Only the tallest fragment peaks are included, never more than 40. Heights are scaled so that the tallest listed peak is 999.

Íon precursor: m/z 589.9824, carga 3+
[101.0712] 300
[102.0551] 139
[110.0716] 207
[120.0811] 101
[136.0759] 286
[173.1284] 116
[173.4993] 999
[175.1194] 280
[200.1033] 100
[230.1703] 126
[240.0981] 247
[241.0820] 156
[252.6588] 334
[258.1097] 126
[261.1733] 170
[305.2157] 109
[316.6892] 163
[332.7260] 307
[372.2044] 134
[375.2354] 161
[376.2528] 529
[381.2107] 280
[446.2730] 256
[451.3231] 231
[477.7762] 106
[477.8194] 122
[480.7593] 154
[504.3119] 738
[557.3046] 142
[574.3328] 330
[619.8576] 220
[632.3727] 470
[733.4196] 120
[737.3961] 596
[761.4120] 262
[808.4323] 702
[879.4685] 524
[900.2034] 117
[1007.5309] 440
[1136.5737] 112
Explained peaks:
175.1194 → y1 +R
375.2354 → y3 +SL
446.2730 → y4 +A
574.3328 → y5 +Q
737.3961 → y6 +Y
808.4323 → y7 +A
879.4685 → y8 +A
1007.5309 → y9 +Q
1136.5737 → y10 +E
376.2528 → b1 +(+304.21)-A
504.3119 → b2 +Q
632.3727 → b3 +Q
761.4120 → b4 +E
557.3046 → y5-NH3
733.4196 → a4
200.1033 → internal QA
240.0981 → internal QE-H2O
258.1097 → internal QE
101.0712 → Imm-Q
102.0551 → Imm-E
136.0759 → Imm-Y
305.2157 → whole tag
Proposed peptide: (+304.21)-AQQEQAAYQASLR (99%)
Modifications: a TMTpro tag on the N-terminus
Formula: C69[13C]7H123N21[15N]2O25
Intensity explained: 63%
Bond coverage: 11 of 12
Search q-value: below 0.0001
Source protein: Transforming acidic coiled-coil-containing protein 2 (Tacc2, Q9JJG0)
Protein positions: 1100-1112
Taxon: Mus musculus
Neutral mass: 1766.925 Da
Residues whose order the peaks leave open: S11-L12

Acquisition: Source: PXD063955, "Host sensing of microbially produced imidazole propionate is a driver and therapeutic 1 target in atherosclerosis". The biological material was derived from Mus musculus. Proteolytic enzyme: trypsin. Fragmentation was carried out by HCD, with Orbitrap Fusion as the instrument.